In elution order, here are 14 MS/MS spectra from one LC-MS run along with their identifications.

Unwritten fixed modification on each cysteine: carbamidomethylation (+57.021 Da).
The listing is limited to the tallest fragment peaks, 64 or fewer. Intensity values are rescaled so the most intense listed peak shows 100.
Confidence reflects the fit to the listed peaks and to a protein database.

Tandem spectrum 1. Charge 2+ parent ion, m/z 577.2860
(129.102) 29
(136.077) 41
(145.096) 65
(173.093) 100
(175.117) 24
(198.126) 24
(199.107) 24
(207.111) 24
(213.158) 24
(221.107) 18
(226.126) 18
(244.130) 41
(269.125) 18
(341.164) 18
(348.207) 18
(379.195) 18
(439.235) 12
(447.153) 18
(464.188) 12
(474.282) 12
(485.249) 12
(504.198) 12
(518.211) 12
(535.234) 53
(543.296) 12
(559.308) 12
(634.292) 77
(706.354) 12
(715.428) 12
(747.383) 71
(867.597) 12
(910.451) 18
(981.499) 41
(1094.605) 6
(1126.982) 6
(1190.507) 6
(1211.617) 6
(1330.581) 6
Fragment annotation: 175.117 -> y1 +R; 464.188 -> y3 +CE; 535.234 -> y4 +A; 634.292 -> y5 +V; 747.383 -> y6 +I; 910.451 -> y7 +Y; 981.499 -> y8 +A; 173.093 -> b2 +TA; 244.130 -> b3 +A; 447.153 -> y3-17; 518.211 -> y4-17; 226.126 -> b3-18; 145.096 -> a2; 213.158 -> internal IV; 136.077 -> imm. Y
Peptide candidates:
  TAAYIVACER [99%]
Formula: C49H80N14O16S
Calculated mass: 1152.5597 Da
Precursor error: -2.0 ppm
Share of listed intensity explained: 65%

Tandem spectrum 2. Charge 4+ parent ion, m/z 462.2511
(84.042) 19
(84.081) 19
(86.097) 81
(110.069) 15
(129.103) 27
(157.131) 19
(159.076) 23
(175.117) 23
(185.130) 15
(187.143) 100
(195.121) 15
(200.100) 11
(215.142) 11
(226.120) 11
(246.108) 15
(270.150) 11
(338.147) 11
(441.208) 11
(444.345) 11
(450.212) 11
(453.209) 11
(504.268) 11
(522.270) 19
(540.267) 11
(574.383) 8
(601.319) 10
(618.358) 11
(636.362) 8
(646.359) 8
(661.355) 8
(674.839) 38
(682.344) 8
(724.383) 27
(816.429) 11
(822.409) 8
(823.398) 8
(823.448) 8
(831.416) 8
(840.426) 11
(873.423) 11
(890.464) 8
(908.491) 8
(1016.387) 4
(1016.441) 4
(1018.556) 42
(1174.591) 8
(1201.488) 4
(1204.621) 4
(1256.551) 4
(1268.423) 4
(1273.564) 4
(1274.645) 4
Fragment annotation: 175.117 -> y1 +R; 522.270 -> y4 +PSY; 890.464 -> y7 +PDR; 1018.556 -> y8 +K; 674.839 -> y12^2; 450.212 -> y12^3; 724.383 -> y13^2 +V; 816.429 -> y15^2 +AL; 215.142 -> b2 +TI; 504.268 -> y4-18; 661.355 -> y5-17; 873.423 -> y7-17; 1274.645 -> y11-17; 187.143 -> a2; 159.076 -> internal AS; 185.130 -> internal IA; 84.081 -> imm. K-17; 86.097 -> imm. L/I
Peptide candidates:
  TIALVGASDKPDRPSYR [90%]
Formula: C80H132N24O26
Calculated mass: 1844.9745 Da
Precursor error: +0.5 ppm
Share of listed intensity explained: 58%

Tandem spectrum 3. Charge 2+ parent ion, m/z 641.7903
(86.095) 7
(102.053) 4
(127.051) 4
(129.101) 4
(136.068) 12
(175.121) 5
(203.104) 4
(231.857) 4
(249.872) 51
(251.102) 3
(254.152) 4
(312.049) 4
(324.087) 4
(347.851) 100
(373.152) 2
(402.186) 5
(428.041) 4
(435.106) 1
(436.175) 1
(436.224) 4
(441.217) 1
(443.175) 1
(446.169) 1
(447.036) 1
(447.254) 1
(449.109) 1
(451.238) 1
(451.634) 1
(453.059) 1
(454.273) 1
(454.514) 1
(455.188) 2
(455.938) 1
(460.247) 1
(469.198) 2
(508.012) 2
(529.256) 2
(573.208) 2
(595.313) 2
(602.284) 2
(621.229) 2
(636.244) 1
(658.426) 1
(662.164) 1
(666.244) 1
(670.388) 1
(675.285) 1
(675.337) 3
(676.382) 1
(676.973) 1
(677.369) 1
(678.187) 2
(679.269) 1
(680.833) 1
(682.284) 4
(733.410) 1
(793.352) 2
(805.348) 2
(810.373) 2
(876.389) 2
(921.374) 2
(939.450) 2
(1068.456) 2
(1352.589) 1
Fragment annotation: 175.121 -> y1 +R; 436.224 -> y3 +NF; 682.284 -> y5 +MD; 810.373 -> y6 +Q; 1068.456 -> y8 +EE; 793.352 -> y6-17; 921.374 -> y7-18; 86.095 -> imm. L/I; 102.053 -> imm. E
Peptide candidates:
  LTEEQMDNFR [90%]
Formula: C53H83N15O20S
Calculated mass: 1281.5660 Da
Precursor error: +0.1 ppm
Share of listed intensity explained: 11%

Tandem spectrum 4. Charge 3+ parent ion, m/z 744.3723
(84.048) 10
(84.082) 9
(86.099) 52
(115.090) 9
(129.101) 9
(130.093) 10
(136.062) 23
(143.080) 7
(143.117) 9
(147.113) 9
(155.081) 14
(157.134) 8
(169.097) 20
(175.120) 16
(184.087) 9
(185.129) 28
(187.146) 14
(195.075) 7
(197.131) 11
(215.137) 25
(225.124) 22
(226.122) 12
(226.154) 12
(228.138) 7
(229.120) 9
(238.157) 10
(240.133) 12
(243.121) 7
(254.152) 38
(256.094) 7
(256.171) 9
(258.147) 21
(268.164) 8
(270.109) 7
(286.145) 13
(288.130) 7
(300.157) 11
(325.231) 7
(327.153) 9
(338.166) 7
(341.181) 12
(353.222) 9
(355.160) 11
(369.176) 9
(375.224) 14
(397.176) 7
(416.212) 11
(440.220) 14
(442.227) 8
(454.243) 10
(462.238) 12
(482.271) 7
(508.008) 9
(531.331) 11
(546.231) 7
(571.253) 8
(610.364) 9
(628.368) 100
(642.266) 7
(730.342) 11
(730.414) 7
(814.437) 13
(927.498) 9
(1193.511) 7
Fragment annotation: 147.113 -> y1 +K; 375.224 -> y3 +VE; 628.368 -> y6 +PGV; 814.437 -> y8 +AD; 927.498 -> y9 +L; 185.129 -> b2 +IA; 256.171 -> b3 +A; 730.342 -> b8; 129.101 -> y1-18; 258.147 -> y2-18; 610.364 -> y6-18; 238.157 -> b3-18; 157.134 -> a2; 254.152 -> internal PGV; 270.109 -> internal DPG; 286.145 -> internal LGD; 300.157 -> internal LAD; 353.222 -> internal PGVV; 369.176 -> internal DPGV; 416.212 -> internal TSNL; 84.048 -> imm. E-18; 84.082 -> imm. K-17; 86.099 -> imm. L/I
Peptide candidates:
  IAAGDTSNLGDTSTLADPGVVEK [90%]
Formula: C93H155N25O38
Calculated mass: 2230.0965 Da
Precursor error: -0.6 ppm
Share of listed intensity explained: 49%

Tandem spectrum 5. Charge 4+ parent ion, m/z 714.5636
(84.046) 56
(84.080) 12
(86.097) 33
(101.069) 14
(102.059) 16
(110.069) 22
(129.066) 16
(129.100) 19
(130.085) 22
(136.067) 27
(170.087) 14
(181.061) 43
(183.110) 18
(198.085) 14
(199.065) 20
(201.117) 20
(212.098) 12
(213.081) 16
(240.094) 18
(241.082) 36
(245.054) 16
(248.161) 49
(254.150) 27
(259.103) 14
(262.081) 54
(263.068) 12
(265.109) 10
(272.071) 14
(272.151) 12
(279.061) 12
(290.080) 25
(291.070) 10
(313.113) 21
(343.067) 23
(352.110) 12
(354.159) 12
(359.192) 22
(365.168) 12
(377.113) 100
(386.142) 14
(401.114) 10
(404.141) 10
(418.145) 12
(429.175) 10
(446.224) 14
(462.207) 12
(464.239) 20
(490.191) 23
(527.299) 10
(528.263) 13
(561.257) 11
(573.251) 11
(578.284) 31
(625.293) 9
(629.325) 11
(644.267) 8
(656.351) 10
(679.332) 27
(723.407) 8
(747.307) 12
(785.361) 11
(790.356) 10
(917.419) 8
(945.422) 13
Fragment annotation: 248.161 -> y2 +TK; 464.239 -> y4 +SE; 578.284 -> y5 +N; 679.332 -> y6 +T; 262.081 -> b2 +NM[+15.9949]; 377.113 -> b3 +D; 490.191 -> b4 +L; 747.307 -> b6 +EQ; 129.100 -> y1-18; 130.085 -> y1-17; 359.192 -> y3-18; 446.224 -> y4-18; 561.257 -> y5-17; 790.356 -> y7-18; 198.085 -> b2-64; 245.054 -> b2-17; 313.113 -> b3-64; 462.207 -> a4; 418.145 -> internal QEC; 527.299 -> internal EQLR; 84.046 -> imm. E-18; 84.080 -> imm. K-17; 86.097 -> imm. L/I; 101.069 -> imm. Q
Peptide candidates:
  NM[+15.9949]DLEQECEQLREELNETNSETK [90%]
Formula: C112H183N33O50S2
Calculated mass: 2854.2233 Da
Precursor error: +0.7 ppm
Share of listed intensity explained: 50%

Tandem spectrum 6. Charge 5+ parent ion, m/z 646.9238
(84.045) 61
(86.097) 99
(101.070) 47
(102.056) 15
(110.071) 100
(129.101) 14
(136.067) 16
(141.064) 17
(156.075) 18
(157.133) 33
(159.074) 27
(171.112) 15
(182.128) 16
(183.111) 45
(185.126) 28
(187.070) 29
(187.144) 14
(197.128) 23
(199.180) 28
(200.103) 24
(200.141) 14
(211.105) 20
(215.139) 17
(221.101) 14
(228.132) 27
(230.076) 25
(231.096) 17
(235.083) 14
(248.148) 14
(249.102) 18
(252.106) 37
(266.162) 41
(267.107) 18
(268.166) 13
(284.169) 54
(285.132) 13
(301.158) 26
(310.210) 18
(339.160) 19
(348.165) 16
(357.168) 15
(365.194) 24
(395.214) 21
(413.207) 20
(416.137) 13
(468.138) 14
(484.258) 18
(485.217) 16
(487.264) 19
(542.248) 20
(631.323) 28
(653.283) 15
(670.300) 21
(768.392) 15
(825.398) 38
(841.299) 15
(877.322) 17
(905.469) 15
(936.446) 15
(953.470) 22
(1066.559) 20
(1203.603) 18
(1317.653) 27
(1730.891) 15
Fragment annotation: 284.169 -> y2 +HK; 413.207 -> y3 +E; 484.258 -> y4 +A; 631.323 -> y5 +F; 211.105 -> y5^3; 768.392 -> y6 +H; 825.398 -> y7 +G; 953.470 -> y8 +Q; 1066.559 -> y9 +L; 1203.603 -> y10 +H; 1317.653 -> y11 +N; 1730.891 -> y15; 187.070 -> b2 +GE; 416.137 -> b4 +ND; 877.322 -> b9; 129.101 -> y1-18; 266.162 -> y2-18; 395.214 -> y3-18; 936.446 -> y8-17; 159.074 -> a2; 365.194 -> internal INH; 485.217 -> internal HFAE; 84.045 -> imm. E-18; 86.097 -> imm. L/I; 101.070 -> imm. Q; 102.056 -> imm. E; 110.071 -> imm. H
Peptide candidates:
  GENDSGSTEVQVALLTAQINHLQGHFAEHK [90%]
Formula: C138H216N42O48
Calculated mass: 3229.5752 Da
Precursor error: +2.3 ppm
Share of listed intensity explained: 54%

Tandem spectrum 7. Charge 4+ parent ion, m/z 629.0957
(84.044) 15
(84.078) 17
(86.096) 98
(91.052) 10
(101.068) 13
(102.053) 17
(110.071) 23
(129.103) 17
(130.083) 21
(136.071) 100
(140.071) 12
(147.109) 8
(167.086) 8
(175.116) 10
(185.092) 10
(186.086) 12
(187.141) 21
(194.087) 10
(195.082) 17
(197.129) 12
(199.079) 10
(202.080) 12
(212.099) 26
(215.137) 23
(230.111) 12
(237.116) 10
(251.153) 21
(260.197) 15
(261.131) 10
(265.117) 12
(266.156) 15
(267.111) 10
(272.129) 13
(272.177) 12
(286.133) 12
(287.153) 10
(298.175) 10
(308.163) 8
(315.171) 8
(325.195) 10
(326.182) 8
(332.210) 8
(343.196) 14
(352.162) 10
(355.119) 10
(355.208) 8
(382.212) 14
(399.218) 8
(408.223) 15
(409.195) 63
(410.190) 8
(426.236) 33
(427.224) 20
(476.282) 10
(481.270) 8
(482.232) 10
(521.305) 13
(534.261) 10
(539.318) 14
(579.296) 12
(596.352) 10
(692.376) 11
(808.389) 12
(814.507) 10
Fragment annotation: 147.109 -> y1 +K; 260.197 -> y2 +L; 187.141 -> y3^2 +L; 814.507 -> y8; 476.282 -> y9^2 +H; 230.111 -> b2 +QT; 343.196 -> b3 +I; 129.103 -> y1-18; 130.083 -> y1-17; 212.099 -> b2-18; 325.195 -> b3-18; 326.182 -> b3-17; 426.236 -> b4-18; 427.224 -> b4-17; 539.318 -> b5-18; 596.352 -> b6-18; 101.068 -> a1; 202.080 -> internal GGS; 286.133 -> internal DVA; 399.218 -> internal DVAL; 84.044 -> imm. E-18; 84.078 -> imm. K-17; 86.096 -> imm. L/I; 102.053 -> imm. E; 110.071 -> imm. H
Peptide candidates:
  QTITIGGSEIYTGQLHGVDVALLK [90%]
Formula: C112H185N29O36
Calculated mass: 2512.3537 Da
Precursor error: -0.0 ppm
Share of listed intensity explained: 44%

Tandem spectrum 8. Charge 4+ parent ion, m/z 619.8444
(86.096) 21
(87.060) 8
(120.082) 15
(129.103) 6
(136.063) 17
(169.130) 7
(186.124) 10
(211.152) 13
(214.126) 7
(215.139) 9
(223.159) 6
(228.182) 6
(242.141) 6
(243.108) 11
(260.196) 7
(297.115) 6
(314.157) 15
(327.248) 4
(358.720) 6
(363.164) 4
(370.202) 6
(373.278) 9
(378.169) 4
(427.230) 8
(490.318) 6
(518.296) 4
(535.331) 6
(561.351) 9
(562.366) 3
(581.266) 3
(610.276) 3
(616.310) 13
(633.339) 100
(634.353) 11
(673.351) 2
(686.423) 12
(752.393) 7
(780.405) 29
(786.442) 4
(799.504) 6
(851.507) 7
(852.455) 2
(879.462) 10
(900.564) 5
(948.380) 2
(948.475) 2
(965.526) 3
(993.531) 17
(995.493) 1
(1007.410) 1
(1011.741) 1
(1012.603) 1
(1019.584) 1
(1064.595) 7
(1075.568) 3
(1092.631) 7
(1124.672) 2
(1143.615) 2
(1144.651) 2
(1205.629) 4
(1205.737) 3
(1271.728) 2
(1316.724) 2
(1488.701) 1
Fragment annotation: 260.196 -> y2 +IK; 373.278 -> y3 +L; 686.423 -> y6 +NQA; 799.504 -> y7 +L; 900.564 -> y8 +T; 1143.615 -> y11 +GDA; 1271.728 -> y12 +Q; 518.296 -> b4; 633.339 -> b5 +D; 780.405 -> b6 +F; 879.462 -> b7 +V; 993.531 -> b8 +N; 1205.629 -> b10 +VI; 129.103 -> y1-18; 120.082 -> b2-17^2; 616.310 -> b5-17; 1075.568 -> b9-17; 1316.724 -> b11-17; 1488.701 -> b13-17; 228.182 -> a2; 327.248 -> a3; 490.318 -> a4; 965.526 -> a8; 215.139 -> internal TL; 243.108 -> internal NQ; 378.169 -> internal VYD; 427.230 -> internal LNQA; 86.096 -> imm. L/I; 634.353 -> b5 iso1
Peptide candidates:
  RVVYDFVNVIQGDATLNQALIK [99%]
Formula: C112H182N30O33
Calculated mass: 2475.3486 Da
Precursor error: -0.0 ppm
Share of listed intensity explained: 64%

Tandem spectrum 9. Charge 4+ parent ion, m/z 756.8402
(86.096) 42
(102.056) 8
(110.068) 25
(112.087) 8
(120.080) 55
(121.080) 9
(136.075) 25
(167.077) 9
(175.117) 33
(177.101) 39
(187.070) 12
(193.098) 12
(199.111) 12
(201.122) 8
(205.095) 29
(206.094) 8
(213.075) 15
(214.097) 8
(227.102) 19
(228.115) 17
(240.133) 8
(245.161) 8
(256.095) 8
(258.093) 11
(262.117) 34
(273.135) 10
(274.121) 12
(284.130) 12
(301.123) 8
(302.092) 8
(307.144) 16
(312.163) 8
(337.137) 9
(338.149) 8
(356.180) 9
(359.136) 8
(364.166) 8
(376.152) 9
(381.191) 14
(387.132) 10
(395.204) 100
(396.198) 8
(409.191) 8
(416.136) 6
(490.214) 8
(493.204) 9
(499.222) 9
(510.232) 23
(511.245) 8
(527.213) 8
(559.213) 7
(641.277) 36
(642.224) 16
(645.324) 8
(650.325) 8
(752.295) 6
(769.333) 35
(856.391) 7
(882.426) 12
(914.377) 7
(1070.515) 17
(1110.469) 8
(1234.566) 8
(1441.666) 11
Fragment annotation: 175.117 -> y1 +R; 395.204 -> y3 +GY; 510.232 -> y4 +D; 641.277 -> y5 +M; 769.333 -> y6 +Q; 882.426 -> y7 +I; 1070.515 -> y9 +ST; 1441.666 -> y12 +AHY; 205.095 -> b2 +GF; 262.117 -> b3 +G; 409.191 -> b4 +F; 493.204 -> y4-17; 752.295 -> y6-17; 376.152 -> y6-18^2; 177.101 -> a2; 381.191 -> a4; 187.070 -> internal EG; 199.111 -> internal PE-28; 227.102 -> internal PE; 258.093 -> internal CP; 274.121 -> internal IC; 284.130 -> internal PEG; 387.132 -> internal CPE; 527.213 -> internal PEGGGE; 86.096 -> imm. L/I; 102.056 -> imm. E; 112.087 -> imm. R-17; 120.080 -> imm. F; 136.075 -> imm. Y
Peptide candidates:
  GFGFICPEGGGEDIFAHYSTIQMDGYR [90%]
Formula: C135H190N34O42S2
Calculated mass: 3023.3218 Da
Precursor error: +3.3 ppm
Share of listed intensity explained: 66%

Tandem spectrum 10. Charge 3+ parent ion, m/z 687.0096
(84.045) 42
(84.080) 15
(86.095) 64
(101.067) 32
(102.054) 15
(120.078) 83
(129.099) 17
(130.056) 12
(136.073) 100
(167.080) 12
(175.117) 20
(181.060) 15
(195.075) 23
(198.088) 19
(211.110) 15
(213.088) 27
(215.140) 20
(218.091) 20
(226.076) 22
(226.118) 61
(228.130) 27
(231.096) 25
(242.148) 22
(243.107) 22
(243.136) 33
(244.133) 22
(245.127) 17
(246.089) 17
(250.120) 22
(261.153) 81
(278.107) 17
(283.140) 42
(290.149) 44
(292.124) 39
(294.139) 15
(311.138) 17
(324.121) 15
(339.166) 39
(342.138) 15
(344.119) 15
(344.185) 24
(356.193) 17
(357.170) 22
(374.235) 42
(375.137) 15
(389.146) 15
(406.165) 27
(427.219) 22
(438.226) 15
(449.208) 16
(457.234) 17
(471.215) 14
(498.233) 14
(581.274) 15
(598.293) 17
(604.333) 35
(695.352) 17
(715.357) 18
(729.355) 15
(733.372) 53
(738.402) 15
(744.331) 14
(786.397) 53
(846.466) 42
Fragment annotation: 261.153 -> y2 +NK; 374.235 -> y3 +L; 604.333 -> y5 +TE; 733.372 -> y6 +E; 846.466 -> y7 +L; 290.149 -> b3 +AAF; 581.274 -> b5 +YQ; 129.099 -> y1-18; 244.133 -> y2-17; 243.136 -> y4-18^2; 715.357 -> y6-18; 344.185 -> internal LET; 356.193 -> internal QNL; 406.165 -> internal YQN; 84.045 -> imm. E-18; 84.080 -> imm. K-17; 86.095 -> imm. L/I; 102.054 -> imm. E; 136.073 -> imm. Y
Peptide candidates:
  AAFYQNLQNYLETELNK [90%]
Formula: C93H139N23O30
Calculated mass: 2058.0058 Da
Precursor error: +0.6 ppm
Share of listed intensity explained: 41%

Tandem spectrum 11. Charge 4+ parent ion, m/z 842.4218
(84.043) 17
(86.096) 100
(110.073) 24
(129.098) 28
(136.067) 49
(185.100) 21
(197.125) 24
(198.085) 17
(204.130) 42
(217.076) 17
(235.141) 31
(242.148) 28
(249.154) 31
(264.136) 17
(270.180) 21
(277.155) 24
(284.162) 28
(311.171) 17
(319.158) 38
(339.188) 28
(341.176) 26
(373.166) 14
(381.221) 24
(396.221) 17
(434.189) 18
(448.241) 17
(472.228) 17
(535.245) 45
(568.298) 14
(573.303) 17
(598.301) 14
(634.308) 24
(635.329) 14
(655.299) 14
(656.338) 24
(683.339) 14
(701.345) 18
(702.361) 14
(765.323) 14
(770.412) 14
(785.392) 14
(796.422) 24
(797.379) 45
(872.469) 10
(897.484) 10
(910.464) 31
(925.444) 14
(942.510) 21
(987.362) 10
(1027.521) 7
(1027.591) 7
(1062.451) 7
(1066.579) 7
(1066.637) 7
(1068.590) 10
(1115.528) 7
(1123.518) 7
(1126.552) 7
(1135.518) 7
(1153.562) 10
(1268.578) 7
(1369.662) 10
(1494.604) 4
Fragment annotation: 204.130 -> y2 +GK; 319.158 -> y3 +D; 434.189 -> y4 +D; 535.245 -> y5 +T; 634.308 -> y6 +V; 797.379 -> y7 +Y; 910.464 -> y8 +L; 1066.579 -> y10 +GV; 1153.562 -> y11 +S; 1268.578 -> y12 +D; 1369.662 -> y13 +T; 270.180 -> b3 +LGV; 701.345 -> b7; 942.510 -> b9 +IQ; 1126.552 -> b11 +PS; 1135.518 -> y11-18; 381.221 -> b4-17; 568.298 -> b6-18; 683.339 -> b7-18; 796.422 -> b8-18; 925.444 -> b9-17; 197.125 -> internal PV; 242.148 -> internal IQ; 277.155 -> internal LY; 284.162 -> internal SPV; 472.228 -> internal PVSGM; 84.043 -> imm. Q-17; 86.096 -> imm. L/I
Peptide candidates:
  LGVQSTDIQPSPVSGMSTVLTDSGVLYVTDDGK [90%]
Formula: C144H236N36O54S
Calculated mass: 3365.6548 Da
Precursor error: +1.0 ppm
Share of listed intensity explained: 54%

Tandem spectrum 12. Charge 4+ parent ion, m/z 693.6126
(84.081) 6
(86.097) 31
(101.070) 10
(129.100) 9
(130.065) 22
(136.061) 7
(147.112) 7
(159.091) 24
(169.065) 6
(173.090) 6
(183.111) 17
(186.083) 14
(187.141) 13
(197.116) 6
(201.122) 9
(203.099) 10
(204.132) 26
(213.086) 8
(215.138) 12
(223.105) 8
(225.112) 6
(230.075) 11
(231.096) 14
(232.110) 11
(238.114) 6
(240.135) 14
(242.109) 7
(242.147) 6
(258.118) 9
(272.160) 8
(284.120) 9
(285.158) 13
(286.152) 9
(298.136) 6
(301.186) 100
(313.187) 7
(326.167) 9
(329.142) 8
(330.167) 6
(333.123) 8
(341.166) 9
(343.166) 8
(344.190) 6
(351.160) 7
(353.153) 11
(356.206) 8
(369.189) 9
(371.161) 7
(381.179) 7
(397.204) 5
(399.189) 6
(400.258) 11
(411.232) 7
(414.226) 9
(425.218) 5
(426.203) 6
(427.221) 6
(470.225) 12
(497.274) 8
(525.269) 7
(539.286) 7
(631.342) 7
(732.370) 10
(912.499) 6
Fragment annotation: 147.112 -> y1 +K; 204.132 -> y2 +G; 301.186 -> y3 +P; 400.258 -> y4 +V; 732.370 -> y7 +TAC; 285.158 -> b3 +VGQ; 912.499 -> b9; 525.269 -> b6-17; 129.100 -> a2; 230.075 -> internal GGD; 242.147 -> internal GLA; 272.160 -> internal TGL; 329.142 -> internal VGGD; 330.167 -> internal TEV; 333.123 -> internal TAC; 343.166 -> internal EVGG; 84.081 -> imm. K-17; 86.097 -> imm. L/I; 101.070 -> imm. Q; 159.091 -> imm. W
Peptide candidates:
  VGQVTGLAWTEVGGDLLTIETACVPGK [90%]
Formula: C122H199N31O40S
Calculated mass: 2770.4211 Da
Precursor error: +0.1 ppm
Share of listed intensity explained: 45%

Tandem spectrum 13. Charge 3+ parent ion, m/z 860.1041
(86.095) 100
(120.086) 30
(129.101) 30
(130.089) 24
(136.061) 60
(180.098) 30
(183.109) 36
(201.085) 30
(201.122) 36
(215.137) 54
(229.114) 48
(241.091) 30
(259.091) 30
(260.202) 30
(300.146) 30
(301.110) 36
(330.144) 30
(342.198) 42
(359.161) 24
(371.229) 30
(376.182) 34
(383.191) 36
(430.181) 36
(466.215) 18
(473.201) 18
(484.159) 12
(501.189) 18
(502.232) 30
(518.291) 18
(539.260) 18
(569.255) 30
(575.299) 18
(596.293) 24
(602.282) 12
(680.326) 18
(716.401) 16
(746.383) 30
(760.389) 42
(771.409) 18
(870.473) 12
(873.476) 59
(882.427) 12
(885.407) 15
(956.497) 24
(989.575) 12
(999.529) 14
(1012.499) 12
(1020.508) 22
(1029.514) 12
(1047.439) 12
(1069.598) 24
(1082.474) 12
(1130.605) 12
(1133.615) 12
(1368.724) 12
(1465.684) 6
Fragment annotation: 260.202 -> y2 +IK; 518.291 -> y4 +EE; 575.299 -> y5 +G; 760.389 -> y7 +AN; 873.476 -> y8 +I; 1020.508 -> y9 +M[+15.9949]; 1133.615 -> y10 +L; 746.383 -> y21^3; 229.114 -> b2 +LD; 342.198 -> b3 +I; 771.409 -> b8; 870.473 -> b9 +V; 999.529 -> b10 +E; 129.101 -> y1-18; 130.089 -> y1-17; 371.229 -> y3-18; 502.232 -> y9-17^2; 1069.598 -> y10-64; 201.122 -> a2; 359.161 -> internal ATGE; 86.095 -> imm. L/I
Peptide candidates:
  LDIATGEAVEFAEVLM[+15.9949]IANGEEIK [99%]
Formula: C113H184N26O40S
Calculated mass: 2577.2884 Da
Precursor error: +0.8 ppm
Share of listed intensity explained: 45%

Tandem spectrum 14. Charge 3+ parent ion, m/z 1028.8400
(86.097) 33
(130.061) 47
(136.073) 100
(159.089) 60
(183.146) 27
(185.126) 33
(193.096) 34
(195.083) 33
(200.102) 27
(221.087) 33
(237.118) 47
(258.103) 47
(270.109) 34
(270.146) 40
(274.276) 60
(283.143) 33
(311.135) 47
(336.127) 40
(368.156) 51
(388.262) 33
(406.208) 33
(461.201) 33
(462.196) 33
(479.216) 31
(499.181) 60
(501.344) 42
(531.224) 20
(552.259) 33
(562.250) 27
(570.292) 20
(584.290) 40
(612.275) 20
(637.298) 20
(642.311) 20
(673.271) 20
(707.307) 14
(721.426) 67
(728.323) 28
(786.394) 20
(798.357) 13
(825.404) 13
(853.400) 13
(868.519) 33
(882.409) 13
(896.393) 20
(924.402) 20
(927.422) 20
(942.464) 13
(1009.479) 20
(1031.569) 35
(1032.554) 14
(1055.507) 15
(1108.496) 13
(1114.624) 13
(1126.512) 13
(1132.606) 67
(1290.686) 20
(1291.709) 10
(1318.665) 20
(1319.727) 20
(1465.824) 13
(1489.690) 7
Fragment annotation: 388.262 -> y4; 501.344 -> y5 +L; 721.426 -> y7 +GY; 868.519 -> y8 +F; 1031.569 -> y9 +Y; 1132.606 -> y10 +T; 1318.665 -> y11 +W; 221.087 -> b2 +YG; 499.181 -> b4 +YD; 612.275 -> b5 +I; 853.400 -> b8 +SGP; 924.402 -> b9 +A; 1126.512 -> b11 +TT; 1114.624 -> y10-18; 1108.496 -> b11-18; 193.096 -> a2; 270.146 -> internal PAT; 336.127 -> internal GYD; 479.216 -> internal YDIS; 531.224 -> internal YFGY; 570.292 -> internal PATTAQ; 86.097 -> imm. L/I; 136.073 -> imm. Y
Peptide candidates:
  YGYDISGPATTAQEAIQWTYFGYLAAVK [90%]
Formula: C145H206N32O43
Calculated mass: 3083.4917 Da
Precursor error: +2.1 ppm
Share of listed intensity explained: 43%

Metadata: Phosphopeptide enrichment by HAMMOC (hydroxy acid-modified metal oxide chromatography) followed by LC-MS/MS; some runs analyse a precipitate fraction. The protease here was trypsin.